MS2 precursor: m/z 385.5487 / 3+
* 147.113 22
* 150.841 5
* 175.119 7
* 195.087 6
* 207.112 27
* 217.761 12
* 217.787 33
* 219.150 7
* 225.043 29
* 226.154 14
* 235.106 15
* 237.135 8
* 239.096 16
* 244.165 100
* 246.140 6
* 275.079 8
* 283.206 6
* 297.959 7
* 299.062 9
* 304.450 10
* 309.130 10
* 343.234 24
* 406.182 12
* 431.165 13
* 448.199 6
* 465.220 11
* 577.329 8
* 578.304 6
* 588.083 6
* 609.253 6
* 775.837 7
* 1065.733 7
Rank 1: NGHVGISFVPK
Confidence: almost certain
Lower-ranked matches: -
PTMs: none | Theoretical neutral mass: 1153.6244 Da | Precursor mass error: -0.1 ppm | Share of listed intensity explained: 56% | Cleavages seen: 6 of 10 | Protein match: Filamin-A (FLNA, P21333) | Residues: 2004-2014 | Protein's organism: Homo sapiens
What each peak is: 147.113 y1, 195.087 int(GH), 207.112 int(SF-CO), 226.154 y2-H2O, 235.106 int(SF), 237.135 int(HV), 244.165 y2, 309.130 b3, 343.234 y3, 448.199 b5-NH3, 465.220 b5, 577.329 y5, 578.304 b6

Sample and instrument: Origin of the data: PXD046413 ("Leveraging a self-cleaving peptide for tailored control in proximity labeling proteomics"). Organism(s): Homo sapiens. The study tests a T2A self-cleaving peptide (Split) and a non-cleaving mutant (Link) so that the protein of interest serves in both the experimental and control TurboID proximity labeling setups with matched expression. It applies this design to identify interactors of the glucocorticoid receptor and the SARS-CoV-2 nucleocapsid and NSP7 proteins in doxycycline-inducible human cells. Conditions of this sample: material: cells; extract: streptavidin pull-down of biotinylated proteins. Proteolytic enzyme: trypsin. Spectrometer: Q Exactive HF. Where isotope peaks gave a fragment's charge, it was converted to its singly charged m/z.